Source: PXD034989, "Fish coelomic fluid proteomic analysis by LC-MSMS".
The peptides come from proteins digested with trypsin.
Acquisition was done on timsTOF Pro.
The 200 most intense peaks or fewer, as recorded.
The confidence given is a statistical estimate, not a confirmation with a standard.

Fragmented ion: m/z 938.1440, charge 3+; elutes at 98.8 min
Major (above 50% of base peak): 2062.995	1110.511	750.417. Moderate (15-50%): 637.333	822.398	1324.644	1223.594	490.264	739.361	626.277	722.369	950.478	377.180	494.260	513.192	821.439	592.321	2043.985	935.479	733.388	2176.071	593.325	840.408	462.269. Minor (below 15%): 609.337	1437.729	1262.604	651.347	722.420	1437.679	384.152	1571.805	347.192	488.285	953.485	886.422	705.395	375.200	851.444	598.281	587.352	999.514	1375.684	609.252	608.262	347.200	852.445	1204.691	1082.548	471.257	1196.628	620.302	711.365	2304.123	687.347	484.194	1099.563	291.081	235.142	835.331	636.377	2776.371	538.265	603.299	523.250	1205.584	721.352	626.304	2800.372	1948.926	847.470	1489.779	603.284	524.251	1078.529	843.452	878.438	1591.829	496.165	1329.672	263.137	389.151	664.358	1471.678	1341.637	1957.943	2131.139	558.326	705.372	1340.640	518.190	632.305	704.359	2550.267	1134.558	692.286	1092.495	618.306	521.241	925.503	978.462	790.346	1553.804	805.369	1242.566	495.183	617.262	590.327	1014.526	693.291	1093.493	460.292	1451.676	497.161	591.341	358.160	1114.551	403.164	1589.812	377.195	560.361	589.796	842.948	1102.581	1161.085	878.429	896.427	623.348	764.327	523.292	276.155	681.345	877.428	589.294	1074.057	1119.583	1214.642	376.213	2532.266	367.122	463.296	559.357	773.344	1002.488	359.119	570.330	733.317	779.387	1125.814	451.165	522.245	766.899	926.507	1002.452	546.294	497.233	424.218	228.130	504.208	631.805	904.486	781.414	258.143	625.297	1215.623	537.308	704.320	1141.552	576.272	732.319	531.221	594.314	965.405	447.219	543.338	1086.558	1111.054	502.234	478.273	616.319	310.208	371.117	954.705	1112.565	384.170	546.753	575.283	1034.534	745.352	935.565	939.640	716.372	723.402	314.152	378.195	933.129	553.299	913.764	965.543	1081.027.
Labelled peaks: 235.142 = a2, 258.143 = y2-H2O, 263.137 = b2, 276.155 = y2, 347.192 = y3, 358.160 = int DEI, 359.119 = int NDE, 375.200 = int NIF, 377.180 = b3, 384.152 = int PGND, 389.151 = int C[+57.0215]EV, 403.164 = int LC[+57.0215]E, 462.269 = a4, 488.285 = int NIFL, 490.264 = b4, 494.260 = y4, 502.234 = int LC[+57.0215]EV, 504.208 = int TLC[+57.0215]E, 513.192 = int PGNDE, 518.190 = int C[+57.0215]EVE, 546.753 = y9-H2O^2+, 603.299 = y10-H2O^2+, 609.337 = a5, 620.302 = b5-NH3, 626.277 = int PGNDEI, 637.333 = b5, 704.359 = y6-H2O, 722.369 = y6, 722.420 = a6, 733.388 = b6-NH3, 750.417 = b6, 766.899 = y13-H2O^2+, 821.439 = y7, 847.470 = b7, 904.486 = b8, 950.478 = y8, 1092.495 = y9-H2O, 1093.493 = y9-H2O M+1, 1110.511 = y9, 1205.584 = y10-H2O, 1223.594 = y10, 1262.604 = b11, 1324.644 = y11, 1375.684 = b12, 1437.729 = y12, 1571.805 = b14-H2O, 1589.812 = b14, 1948.926 = y17-NH3, 2062.995 = y18, 2176.071 = y19, 2532.266 = y22-H2O, 2550.267 = y22
Leading candidate: YVNIFLPGNDEILTLC[+57.0215]EVEVFAEK (99%)
Modifications: carbamidomethylation on C16; Molecular formula: C129H198N28O40S; Error: +2.2 ppm; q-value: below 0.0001; Observed mass: 2811.410 Da